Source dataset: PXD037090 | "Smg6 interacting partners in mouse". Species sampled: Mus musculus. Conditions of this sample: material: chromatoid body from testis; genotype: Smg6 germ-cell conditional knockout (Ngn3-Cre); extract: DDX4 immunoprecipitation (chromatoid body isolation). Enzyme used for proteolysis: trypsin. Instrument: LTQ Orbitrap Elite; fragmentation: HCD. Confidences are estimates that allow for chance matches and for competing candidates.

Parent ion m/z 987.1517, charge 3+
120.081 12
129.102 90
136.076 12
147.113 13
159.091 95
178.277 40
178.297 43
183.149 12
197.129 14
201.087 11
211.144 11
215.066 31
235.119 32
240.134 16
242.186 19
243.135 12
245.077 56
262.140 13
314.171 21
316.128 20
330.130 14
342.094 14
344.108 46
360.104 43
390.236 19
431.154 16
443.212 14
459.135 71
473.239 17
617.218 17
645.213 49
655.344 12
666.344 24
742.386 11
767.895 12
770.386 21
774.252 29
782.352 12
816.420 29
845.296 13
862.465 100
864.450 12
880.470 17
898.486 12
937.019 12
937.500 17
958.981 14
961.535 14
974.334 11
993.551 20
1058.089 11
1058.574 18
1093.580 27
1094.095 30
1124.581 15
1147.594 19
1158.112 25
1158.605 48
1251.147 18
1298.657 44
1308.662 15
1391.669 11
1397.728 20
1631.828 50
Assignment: [Acetyl]-GDEDWEAEILKPHVSSYVPVFEKDK
Assignment confidence: very high
Other candidates: none close
Elemental formula: C135H199N31O44
Theoretical neutral mass: 2958.4287 Da
Error: +1.5 ppm
Explained intensity: 81%
Protein match: ATP-dependent RNA helicase DDX4 (Ddx4, Q61496)
Neutral mass: 2958.433 Da
Fragment ions: 862.465 (y(7)); 159.091 (imm. W); 129.102 (y(1)-H2O); 459.135 (b(4)); 245.077 (DE internal); 1631.828 (y(14)); 645.213 (b(5)); 1158.605 (y(20)^2 M+1); 344.108 (b(3)); 1298.657 (y(11)); 360.104 (DED internal); 235.119 (PH internal); 215.066 (b(2)); 774.252 (b(6)); 816.420 (y(14)^2); 1093.580 (y(19)^2); 1158.112 (y(20)^2); 666.344 (y(5)); 314.171 (AEI internal); 1397.728 (y(12)); 316.128 (WE internal); 993.551 (y(17)^2); 242.186 (LK internal); 390.236 (y(3)); 1251.147 (y(21)^2); 880.470 (y(15)^2); 617.218 (a(5)); 473.239 (PVFE internal); 431.154 (EDW internal); 1308.662 (y(22)^2); 1124.581 (y(9)); 961.535 (y(8)); 330.130 (EAE internal); 342.094 (DED-H2O internal); 197.129 (VP internal); 443.212 (EAEI internal); 147.113 (y(1)); 845.296 (b(7)); 262.140 (y(2)); 767.895 (y(13)^2); 120.081 (imm. F); 937.019 (y(16)^2); 136.076 (imm. Y); 243.135 (EI internal); 201.087 (EA internal); 1058.089 (y(18)^2); 974.334 (b(8))